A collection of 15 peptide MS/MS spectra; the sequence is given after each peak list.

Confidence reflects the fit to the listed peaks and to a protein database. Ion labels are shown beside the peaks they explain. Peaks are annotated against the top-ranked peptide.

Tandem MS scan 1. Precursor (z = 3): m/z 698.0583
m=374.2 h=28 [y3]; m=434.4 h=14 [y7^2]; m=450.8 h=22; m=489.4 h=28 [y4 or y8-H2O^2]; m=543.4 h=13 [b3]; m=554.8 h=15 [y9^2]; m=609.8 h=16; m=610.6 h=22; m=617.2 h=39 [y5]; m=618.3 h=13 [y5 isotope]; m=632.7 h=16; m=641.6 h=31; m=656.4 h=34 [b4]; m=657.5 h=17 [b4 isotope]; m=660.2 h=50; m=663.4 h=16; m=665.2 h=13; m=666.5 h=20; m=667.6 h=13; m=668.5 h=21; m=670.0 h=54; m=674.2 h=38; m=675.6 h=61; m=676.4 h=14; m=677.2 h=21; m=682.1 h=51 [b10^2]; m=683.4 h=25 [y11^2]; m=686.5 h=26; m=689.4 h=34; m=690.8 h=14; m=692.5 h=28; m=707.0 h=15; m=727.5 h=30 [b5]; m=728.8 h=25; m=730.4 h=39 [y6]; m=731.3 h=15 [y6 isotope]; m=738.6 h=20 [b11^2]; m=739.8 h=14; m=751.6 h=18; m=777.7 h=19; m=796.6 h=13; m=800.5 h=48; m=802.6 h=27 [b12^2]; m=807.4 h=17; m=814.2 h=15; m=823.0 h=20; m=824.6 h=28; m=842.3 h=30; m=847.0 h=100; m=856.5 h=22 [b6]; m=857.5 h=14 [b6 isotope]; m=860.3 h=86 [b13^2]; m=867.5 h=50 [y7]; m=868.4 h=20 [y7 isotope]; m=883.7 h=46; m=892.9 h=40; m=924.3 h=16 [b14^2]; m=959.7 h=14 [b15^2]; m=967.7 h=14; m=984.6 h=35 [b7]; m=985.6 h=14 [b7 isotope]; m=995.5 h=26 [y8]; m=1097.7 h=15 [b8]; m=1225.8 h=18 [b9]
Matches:
  [+229.1629]-LTVIAEQIQHLQDQAR (prob. 0.99)

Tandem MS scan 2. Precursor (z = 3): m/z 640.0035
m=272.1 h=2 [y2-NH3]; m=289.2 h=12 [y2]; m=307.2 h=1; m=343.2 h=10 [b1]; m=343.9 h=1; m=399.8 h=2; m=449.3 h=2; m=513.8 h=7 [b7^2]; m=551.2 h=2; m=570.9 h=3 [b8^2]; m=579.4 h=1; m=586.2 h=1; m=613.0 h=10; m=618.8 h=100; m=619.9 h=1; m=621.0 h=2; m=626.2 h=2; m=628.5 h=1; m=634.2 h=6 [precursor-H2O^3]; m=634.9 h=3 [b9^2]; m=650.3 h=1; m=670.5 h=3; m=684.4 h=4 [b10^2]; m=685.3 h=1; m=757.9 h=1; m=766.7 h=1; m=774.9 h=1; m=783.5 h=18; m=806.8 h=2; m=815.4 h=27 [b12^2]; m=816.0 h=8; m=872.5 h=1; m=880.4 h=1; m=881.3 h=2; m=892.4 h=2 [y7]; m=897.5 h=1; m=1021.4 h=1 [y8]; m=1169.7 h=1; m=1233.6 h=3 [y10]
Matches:
  [+229.1629]-IRADIVENQVM[+15.9949]DNR (prob. 0.99)

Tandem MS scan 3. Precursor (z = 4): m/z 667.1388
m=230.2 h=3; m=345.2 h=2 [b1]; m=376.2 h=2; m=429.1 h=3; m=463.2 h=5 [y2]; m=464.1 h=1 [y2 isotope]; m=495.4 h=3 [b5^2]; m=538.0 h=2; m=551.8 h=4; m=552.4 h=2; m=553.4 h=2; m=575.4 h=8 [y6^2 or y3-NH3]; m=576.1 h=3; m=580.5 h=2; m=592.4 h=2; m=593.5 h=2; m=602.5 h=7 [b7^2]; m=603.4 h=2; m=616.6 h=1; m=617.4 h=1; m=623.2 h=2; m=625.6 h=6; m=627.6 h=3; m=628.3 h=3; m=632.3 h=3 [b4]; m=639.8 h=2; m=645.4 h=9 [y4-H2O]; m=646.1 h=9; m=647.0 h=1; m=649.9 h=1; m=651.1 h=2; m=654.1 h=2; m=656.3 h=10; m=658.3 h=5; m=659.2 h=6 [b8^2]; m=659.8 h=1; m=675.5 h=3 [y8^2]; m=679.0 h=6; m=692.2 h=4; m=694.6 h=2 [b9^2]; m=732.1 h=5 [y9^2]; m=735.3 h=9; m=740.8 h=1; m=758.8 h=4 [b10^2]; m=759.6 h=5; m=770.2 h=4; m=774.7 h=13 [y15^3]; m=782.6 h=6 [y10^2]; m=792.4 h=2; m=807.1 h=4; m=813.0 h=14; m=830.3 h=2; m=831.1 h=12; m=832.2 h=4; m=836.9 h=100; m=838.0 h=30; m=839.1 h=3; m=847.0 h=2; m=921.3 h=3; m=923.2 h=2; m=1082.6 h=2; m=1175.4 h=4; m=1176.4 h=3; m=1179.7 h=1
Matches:
  [+229.1629]-DTGEK[+229.1629]LTIAEK[+229.1629]EAESK[+229.1629] (prob. 0.99)

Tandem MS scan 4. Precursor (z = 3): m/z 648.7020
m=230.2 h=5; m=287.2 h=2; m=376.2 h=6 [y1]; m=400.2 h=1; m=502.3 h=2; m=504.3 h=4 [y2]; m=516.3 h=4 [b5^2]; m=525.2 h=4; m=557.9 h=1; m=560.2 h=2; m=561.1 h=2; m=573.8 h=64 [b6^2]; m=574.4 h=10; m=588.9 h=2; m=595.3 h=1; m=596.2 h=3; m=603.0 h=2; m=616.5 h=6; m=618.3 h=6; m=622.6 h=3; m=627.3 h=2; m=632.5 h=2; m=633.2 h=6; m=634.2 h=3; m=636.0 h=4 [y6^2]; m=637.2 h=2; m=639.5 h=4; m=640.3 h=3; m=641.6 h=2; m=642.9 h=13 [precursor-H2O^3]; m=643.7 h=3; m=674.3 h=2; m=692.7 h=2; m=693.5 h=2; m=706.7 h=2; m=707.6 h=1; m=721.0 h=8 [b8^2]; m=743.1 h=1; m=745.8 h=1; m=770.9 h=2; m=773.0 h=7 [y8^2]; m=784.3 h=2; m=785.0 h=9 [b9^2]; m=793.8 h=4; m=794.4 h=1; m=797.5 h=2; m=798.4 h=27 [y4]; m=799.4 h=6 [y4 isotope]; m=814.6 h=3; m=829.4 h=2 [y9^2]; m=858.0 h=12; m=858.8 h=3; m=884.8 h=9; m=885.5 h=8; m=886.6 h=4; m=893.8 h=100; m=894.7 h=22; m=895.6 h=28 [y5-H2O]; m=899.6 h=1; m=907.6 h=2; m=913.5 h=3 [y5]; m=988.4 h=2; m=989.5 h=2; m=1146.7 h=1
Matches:
  [+229.1629]-GLC[+57.0215]NK[+229.1629]DFFQK[+229.1629] (prob. 0.99)

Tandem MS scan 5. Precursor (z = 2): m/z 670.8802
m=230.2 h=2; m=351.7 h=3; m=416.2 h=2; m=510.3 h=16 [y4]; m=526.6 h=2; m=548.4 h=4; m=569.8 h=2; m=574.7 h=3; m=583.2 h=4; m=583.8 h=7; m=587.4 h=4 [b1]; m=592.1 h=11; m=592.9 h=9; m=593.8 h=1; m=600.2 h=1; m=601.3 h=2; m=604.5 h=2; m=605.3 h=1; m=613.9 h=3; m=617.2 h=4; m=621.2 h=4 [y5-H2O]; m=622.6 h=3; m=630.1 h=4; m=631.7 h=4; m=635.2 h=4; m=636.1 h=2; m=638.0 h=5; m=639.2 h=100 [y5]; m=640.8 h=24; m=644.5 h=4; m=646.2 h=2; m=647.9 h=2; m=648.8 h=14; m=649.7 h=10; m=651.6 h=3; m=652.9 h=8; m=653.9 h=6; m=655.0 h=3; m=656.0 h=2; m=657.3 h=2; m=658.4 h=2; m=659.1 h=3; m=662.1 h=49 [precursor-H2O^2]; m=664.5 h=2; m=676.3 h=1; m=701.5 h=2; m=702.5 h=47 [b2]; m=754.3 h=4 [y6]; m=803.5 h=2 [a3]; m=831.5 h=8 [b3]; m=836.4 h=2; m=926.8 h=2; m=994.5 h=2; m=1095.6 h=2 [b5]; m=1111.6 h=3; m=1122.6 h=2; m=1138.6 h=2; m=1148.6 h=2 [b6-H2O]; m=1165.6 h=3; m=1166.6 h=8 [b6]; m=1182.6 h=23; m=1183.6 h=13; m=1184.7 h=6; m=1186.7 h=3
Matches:
  [+229.1629]-K[+229.1629]DEYTAR (prob. 0.99)

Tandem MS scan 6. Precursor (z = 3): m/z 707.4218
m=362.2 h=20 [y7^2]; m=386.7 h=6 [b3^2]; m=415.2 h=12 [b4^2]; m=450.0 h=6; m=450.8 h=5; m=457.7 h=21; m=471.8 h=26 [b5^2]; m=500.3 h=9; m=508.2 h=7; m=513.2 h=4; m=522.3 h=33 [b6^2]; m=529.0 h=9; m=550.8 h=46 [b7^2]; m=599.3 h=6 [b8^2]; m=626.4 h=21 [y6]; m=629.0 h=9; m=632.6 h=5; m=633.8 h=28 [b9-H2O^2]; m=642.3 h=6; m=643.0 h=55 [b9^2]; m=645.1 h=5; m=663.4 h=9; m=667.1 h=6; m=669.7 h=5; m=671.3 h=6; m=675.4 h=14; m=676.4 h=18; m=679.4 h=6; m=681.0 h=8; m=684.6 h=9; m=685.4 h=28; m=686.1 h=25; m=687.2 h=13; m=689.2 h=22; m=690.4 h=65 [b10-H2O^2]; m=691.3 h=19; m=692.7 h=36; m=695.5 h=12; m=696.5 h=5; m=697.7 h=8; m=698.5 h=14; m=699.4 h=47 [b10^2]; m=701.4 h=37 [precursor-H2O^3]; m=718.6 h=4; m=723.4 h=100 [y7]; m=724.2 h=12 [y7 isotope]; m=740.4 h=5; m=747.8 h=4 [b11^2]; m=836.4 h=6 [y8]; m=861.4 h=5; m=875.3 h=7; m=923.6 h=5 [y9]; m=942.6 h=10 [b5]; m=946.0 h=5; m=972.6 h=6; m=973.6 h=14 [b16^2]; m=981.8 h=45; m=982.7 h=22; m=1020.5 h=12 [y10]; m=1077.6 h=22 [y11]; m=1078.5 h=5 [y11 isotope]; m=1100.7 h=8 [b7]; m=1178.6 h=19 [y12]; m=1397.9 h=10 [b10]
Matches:
  [+229.1629]-K[+229.1629]GQGLTGPSLPPGTPVR (prob. 0.99)

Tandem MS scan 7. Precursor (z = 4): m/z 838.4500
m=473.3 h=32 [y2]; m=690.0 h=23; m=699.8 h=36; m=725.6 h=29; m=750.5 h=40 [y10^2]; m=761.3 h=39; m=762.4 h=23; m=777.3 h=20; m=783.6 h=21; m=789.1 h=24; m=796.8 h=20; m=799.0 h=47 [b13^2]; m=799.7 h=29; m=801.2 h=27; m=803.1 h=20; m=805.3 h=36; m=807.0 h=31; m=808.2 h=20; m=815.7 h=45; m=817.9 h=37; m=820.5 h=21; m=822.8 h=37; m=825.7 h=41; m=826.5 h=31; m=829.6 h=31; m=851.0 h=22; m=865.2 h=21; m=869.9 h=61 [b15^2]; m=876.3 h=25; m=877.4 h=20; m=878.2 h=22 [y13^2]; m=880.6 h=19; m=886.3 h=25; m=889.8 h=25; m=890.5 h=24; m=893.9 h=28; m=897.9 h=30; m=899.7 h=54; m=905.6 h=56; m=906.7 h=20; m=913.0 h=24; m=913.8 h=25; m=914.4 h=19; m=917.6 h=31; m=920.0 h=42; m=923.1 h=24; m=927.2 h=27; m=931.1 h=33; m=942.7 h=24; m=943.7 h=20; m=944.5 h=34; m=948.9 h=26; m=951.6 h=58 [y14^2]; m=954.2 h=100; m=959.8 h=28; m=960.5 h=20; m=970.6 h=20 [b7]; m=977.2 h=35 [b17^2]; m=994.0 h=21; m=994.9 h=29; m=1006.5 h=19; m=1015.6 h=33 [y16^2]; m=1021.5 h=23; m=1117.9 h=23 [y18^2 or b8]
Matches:
  [+229.1629]-TLPTNTLM[+15.9949]GFGAFAALTTFWYATRPK[+229.1629] (prob. 0.90)

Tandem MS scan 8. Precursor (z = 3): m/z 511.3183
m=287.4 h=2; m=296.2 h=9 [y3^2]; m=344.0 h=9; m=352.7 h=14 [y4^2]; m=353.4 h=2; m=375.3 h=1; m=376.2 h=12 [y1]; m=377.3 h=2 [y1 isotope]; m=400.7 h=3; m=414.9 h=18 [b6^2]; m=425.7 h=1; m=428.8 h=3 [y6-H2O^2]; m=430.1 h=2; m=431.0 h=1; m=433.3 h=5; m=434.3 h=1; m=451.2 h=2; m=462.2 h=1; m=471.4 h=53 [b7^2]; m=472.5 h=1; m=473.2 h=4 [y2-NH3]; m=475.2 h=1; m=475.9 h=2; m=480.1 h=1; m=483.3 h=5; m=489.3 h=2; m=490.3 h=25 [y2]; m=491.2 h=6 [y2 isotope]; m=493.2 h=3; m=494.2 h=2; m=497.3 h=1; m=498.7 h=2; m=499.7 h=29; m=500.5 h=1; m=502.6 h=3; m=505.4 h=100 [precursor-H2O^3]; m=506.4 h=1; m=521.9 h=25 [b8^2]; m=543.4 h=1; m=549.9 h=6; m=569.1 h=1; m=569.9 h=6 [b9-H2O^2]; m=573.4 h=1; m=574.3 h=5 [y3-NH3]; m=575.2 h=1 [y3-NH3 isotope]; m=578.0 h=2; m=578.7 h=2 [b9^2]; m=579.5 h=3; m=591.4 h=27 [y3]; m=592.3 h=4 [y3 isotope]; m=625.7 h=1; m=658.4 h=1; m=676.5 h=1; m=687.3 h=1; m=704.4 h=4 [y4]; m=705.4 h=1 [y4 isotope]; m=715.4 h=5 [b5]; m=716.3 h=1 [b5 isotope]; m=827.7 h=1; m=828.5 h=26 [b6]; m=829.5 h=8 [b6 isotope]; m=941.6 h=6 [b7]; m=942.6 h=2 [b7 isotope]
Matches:
  [+229.1629]-SLIDGILTNK[+229.1629] (prob. 0.99)

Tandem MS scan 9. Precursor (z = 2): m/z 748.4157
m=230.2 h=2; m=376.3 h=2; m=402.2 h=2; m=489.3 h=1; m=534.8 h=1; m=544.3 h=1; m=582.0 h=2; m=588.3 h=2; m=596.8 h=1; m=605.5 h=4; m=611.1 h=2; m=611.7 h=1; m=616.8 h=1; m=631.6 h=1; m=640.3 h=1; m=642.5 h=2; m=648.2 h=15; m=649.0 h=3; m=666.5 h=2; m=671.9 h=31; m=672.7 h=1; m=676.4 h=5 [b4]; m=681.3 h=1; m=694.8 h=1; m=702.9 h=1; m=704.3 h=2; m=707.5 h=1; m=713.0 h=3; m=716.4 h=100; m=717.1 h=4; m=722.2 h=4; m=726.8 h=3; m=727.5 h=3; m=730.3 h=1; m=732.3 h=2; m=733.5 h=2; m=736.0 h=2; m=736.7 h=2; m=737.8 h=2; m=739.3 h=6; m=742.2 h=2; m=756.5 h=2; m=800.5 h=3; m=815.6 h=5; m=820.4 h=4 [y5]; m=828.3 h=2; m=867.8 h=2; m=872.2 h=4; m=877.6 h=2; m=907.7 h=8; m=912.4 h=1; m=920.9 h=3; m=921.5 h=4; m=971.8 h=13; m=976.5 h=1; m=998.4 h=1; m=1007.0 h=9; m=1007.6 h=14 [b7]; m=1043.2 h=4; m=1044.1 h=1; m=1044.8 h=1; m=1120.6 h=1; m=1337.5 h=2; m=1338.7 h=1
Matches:
  [+229.1629]-SVMEPM[+15.9949]SLK[+229.1629] (prob. 0.90)

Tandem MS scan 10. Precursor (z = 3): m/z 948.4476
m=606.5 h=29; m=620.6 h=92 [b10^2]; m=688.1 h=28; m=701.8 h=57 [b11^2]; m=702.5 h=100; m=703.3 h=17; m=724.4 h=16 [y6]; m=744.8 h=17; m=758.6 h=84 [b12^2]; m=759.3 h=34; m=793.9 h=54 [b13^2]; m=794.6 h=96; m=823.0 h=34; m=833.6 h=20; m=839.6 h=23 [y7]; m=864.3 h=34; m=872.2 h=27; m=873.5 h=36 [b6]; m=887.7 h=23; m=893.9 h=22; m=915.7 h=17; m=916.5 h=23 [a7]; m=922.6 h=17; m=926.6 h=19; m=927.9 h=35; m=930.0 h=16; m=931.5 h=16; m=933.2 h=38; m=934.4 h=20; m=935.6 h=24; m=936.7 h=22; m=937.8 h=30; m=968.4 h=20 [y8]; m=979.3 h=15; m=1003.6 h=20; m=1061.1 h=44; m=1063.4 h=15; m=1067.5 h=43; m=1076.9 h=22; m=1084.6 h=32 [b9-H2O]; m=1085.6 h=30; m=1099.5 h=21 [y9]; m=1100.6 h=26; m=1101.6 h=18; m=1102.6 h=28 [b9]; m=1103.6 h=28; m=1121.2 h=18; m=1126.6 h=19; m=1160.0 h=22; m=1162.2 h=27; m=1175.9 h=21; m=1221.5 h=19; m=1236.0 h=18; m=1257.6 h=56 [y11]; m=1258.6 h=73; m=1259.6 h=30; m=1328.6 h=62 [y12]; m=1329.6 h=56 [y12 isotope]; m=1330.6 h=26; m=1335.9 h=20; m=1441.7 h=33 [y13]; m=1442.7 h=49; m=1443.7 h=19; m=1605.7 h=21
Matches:
  [+229.1629]-C[+57.0215]LELGAASAHYIAGTMEDMAFAER (prob. 0.90)

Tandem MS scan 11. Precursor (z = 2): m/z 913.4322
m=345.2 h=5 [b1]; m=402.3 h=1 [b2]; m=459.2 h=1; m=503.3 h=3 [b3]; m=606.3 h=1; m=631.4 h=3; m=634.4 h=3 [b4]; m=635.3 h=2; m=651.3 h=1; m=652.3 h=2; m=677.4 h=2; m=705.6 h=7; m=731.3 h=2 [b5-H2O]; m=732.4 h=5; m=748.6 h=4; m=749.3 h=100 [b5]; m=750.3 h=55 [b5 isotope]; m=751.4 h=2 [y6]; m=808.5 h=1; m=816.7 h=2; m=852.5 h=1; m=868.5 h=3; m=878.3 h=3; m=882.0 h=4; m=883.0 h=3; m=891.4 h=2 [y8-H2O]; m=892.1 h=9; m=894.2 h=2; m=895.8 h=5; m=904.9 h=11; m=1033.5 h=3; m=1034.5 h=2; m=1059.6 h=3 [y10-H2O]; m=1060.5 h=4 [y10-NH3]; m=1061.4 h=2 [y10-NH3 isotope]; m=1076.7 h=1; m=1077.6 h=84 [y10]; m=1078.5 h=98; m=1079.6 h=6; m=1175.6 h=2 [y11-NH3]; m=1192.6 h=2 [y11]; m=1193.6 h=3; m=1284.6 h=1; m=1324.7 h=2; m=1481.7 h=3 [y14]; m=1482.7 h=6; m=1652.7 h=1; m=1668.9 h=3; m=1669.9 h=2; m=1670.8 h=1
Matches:
  [+229.1629]-DGTMDPAGTC[+57.0215]TTLTR (prob. 0.99)

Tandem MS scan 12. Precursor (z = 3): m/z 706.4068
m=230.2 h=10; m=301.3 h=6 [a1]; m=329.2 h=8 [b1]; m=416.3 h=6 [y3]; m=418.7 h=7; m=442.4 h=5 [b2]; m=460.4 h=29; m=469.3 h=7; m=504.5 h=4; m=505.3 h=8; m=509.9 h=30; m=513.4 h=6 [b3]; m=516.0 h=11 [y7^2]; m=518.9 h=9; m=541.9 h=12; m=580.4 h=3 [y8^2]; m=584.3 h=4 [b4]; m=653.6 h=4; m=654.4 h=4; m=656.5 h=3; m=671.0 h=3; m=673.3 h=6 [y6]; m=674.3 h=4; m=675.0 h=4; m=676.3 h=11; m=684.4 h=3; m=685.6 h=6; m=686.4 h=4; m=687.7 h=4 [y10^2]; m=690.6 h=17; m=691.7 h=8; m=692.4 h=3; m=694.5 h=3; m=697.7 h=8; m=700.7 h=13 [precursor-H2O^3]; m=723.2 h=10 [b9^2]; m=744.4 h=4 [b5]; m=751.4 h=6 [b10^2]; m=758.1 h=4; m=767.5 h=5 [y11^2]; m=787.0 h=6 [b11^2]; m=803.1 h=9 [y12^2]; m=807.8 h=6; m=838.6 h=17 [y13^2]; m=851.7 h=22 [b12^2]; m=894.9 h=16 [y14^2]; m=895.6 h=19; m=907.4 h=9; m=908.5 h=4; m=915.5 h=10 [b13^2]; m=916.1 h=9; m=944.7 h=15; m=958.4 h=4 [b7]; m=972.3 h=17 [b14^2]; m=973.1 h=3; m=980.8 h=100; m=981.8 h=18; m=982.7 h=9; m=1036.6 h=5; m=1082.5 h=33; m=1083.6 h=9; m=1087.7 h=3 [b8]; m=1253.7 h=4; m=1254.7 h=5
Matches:
  [+229.1629]-VLAAC[+57.0215]LTEK[+229.1629]GAEQLR (prob. 0.99)

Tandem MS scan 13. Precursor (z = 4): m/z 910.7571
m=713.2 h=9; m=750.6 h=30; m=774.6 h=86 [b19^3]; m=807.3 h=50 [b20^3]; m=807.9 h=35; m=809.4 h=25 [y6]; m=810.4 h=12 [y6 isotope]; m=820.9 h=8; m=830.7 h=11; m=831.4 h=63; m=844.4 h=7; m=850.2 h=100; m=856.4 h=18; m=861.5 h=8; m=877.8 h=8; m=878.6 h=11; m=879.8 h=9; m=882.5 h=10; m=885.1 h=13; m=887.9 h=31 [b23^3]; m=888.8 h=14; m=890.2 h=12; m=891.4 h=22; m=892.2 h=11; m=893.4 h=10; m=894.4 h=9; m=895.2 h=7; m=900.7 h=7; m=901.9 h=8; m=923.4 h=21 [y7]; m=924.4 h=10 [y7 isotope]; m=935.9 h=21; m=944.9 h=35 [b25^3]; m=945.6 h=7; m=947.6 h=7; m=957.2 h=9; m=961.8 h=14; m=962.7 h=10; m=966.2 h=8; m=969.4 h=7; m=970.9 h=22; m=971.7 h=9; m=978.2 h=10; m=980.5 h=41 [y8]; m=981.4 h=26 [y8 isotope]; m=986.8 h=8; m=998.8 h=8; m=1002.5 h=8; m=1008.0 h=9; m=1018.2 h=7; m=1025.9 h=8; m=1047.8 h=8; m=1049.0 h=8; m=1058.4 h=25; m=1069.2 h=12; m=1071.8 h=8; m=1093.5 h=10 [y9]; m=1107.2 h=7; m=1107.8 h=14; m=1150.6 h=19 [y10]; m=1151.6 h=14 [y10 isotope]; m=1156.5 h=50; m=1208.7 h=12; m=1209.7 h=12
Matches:
  [+229.1629]-MK[+229.1629]YPHLVAGALAASAPVIAVAGLGNPDQFFR (prob. 0.99)

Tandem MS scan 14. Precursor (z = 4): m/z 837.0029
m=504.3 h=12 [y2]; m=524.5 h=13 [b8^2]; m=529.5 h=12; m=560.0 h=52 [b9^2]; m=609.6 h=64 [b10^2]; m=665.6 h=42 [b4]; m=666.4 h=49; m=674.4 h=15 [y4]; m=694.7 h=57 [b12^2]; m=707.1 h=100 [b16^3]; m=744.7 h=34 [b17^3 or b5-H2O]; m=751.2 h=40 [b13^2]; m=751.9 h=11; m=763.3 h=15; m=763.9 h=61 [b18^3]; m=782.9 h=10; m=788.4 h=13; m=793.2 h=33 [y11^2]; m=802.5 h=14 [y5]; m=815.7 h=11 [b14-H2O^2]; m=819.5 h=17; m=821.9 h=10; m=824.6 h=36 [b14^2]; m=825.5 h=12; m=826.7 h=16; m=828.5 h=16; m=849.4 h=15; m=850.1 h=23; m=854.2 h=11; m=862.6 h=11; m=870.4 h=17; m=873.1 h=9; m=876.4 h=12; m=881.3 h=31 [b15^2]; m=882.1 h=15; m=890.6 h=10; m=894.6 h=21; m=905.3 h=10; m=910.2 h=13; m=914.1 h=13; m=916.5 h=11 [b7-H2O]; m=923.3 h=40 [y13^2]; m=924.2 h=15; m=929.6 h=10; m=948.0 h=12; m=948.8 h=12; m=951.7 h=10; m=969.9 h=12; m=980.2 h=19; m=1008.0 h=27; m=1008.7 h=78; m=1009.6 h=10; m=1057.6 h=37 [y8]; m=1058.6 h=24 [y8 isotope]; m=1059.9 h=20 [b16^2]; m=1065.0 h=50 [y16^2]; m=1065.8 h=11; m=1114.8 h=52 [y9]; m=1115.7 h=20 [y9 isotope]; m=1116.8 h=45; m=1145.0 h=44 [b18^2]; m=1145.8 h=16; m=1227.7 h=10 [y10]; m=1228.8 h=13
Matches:
  [+229.1629]-AVQHPDGLAVLGIFLK[+229.1629]IGPASQGLQK[+229.1629] (prob. 0.99)

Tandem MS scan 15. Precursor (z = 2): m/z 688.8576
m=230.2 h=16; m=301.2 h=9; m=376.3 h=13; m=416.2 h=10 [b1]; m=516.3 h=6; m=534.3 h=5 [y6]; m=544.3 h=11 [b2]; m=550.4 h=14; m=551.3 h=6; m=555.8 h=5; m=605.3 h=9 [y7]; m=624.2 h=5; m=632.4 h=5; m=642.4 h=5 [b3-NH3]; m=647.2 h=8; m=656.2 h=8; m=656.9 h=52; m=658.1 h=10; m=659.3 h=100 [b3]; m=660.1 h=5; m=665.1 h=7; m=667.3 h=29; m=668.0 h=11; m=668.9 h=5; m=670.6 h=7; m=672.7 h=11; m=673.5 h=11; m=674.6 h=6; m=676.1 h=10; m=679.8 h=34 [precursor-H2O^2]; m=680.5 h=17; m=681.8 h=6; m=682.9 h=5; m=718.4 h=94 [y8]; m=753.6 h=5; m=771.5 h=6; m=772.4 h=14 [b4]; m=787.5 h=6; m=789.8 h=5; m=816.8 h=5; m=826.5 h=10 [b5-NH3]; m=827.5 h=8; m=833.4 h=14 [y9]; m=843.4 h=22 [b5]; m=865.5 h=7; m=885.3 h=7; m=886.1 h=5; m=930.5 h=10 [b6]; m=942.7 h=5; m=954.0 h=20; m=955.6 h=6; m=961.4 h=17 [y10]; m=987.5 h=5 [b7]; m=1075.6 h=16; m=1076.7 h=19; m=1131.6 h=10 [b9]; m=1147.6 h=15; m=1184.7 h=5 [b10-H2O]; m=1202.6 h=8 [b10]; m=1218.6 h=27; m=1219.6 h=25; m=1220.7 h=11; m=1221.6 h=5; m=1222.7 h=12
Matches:
  [+229.1629]-WQDLASGGSAR (prob. 0.99)

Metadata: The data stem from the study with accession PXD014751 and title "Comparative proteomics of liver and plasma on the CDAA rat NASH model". The sample derives from Rattus norvegicus. Rats were fed a choline-deficient L-amino acid-defined (CDAA) diet with cholesterol to induce NASH or a choline-supplemented (CSAA) control diet, and liver and plasma were profiled by TMT proteomics at 12 weeks to find fibrosis-predictive plasma biomarkers. Healthy and diseased animals were distributed equally across TMT plexes, and the results were integrated with liver RNA-Seq and histology. Experimental condition: strain: Han Wistar (RjHan:WI); time: 12 weeks on diet; diet: CDAA and CSAA animals mixed in one TMT plex. Digestion: trypsin. Instrument used: Orbitrap Fusion Lumos. Fragmentation used: CID. Fragments were measured at unit resolution, so match them within 0.5 m/z.